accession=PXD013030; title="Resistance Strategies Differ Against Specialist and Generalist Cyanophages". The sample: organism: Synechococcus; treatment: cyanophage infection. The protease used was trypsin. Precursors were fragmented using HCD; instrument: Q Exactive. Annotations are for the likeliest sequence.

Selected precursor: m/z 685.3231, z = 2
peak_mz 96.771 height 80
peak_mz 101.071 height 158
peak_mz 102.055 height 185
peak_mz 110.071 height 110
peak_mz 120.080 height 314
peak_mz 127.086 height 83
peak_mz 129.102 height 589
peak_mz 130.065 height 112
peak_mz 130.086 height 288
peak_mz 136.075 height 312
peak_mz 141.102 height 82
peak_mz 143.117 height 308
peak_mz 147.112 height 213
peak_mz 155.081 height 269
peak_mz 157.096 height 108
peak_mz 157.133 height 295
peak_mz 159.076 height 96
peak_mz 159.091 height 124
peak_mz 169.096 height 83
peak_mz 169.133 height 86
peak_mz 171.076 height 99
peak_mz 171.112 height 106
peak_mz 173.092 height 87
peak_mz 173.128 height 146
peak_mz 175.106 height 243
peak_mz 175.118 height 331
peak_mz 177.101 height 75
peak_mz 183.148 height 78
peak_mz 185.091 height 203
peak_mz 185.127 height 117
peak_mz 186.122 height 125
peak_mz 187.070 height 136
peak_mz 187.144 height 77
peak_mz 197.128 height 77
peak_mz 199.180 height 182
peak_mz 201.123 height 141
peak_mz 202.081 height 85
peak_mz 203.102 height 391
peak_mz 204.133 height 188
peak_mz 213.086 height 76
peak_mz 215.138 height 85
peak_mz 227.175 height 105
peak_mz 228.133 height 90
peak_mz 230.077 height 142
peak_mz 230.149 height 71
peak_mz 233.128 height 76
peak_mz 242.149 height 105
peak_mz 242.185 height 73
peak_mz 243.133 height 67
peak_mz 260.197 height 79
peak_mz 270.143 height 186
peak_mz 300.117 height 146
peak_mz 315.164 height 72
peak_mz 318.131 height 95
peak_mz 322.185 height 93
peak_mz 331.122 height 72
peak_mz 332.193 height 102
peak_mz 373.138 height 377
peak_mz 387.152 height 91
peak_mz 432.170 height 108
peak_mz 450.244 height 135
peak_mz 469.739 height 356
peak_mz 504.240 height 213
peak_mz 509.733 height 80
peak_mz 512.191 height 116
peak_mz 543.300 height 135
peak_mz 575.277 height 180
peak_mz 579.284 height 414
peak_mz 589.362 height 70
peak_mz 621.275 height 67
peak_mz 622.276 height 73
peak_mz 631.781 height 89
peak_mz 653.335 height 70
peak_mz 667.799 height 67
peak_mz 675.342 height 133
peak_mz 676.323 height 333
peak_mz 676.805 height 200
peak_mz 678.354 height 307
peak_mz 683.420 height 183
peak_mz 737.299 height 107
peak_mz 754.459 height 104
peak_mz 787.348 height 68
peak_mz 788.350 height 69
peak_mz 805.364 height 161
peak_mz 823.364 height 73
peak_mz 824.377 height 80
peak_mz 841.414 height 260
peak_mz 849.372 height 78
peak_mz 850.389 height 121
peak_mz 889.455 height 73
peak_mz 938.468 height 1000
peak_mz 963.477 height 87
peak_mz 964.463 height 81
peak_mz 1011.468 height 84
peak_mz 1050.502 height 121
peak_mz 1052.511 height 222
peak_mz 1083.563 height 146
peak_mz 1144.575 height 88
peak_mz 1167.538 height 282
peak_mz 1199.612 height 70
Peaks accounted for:
175.118: y1+
322.185: y2+
450.244: y3+
579.284: y4+
678.354: y5+
841.414: y6+
938.468: y7+
469.739: y7++
1052.511: y8+
1167.538: y9+
203.102: b2+
318.131: b3+
432.170: b4+
185.091: b2-H2O+
300.117: b3-H2O+
512.191: b5-NH3+
175.106: a2+
676.805: precursor-NH3++
331.122: int(TDN)
504.240: int(VEQF)
101.071: immonium Q
102.055: immonium E
120.080: immonium F
136.075: immonium Y
Putative peptide: TTDNPYVEQFR
Estimated confidence: almost certain, 99%
Molecular formula: C60H88N16O21
Theoretical neutral mass: 1368.6310 Da
Measured neutral mass: 1368.632 Da
Order not fixed by the main ion series: none